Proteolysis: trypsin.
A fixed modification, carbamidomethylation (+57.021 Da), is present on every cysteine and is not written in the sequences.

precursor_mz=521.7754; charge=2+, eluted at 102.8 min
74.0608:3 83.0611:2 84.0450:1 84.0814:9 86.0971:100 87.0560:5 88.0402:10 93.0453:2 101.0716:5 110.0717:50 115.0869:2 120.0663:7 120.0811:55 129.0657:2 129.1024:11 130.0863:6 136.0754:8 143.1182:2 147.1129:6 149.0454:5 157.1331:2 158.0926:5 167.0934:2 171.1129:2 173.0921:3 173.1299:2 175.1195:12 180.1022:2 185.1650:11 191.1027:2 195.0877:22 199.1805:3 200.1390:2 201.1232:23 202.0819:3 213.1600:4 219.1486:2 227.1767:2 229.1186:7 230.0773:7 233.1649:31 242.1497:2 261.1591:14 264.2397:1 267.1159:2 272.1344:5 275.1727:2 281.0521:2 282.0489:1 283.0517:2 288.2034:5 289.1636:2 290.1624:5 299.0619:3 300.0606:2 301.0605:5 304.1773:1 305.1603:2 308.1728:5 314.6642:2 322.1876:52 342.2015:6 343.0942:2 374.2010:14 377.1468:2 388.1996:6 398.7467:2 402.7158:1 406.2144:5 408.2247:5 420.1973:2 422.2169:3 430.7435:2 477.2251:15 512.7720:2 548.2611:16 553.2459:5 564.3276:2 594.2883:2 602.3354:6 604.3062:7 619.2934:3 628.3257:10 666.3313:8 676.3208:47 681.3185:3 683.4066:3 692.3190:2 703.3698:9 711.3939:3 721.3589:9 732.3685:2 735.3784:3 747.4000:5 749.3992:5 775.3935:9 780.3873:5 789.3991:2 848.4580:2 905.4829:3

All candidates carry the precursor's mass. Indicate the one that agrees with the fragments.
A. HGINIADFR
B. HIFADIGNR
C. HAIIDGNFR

(A)

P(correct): 0.99
Interpreted peaks:
ion	m/z
Imm-L/I	86.0971
Imm-F	120.0811
y2	322.1876
Imm-H	110.0717
b2	195.0877
y1	175.1195
Imm-D	88.0402
b7	721.3589
y5-NH3	604.3062
Imm-N	87.0560
b3	308.1728
y1-NH3	158.0926
b3-H2O	290.1624
y8	905.4829
y6	735.3784
b4	422.2169
a2	167.0934
y2-NH3	305.1603
internal-GI-CO	143.1182
y7	848.4580
internal-GI	171.1129
precursor-H2O++	512.7720
y2-H2O	304.1773
Another precursor seems to contribute: LM(+15.99)RPNFIGAAGMNR, charge 3, m/z 521.93; its peaks: y2 289.1636, y4 477.2251, y5 548.2611, b5 628.3257, y7 676.3208, b6 775.3935, y8 789.3991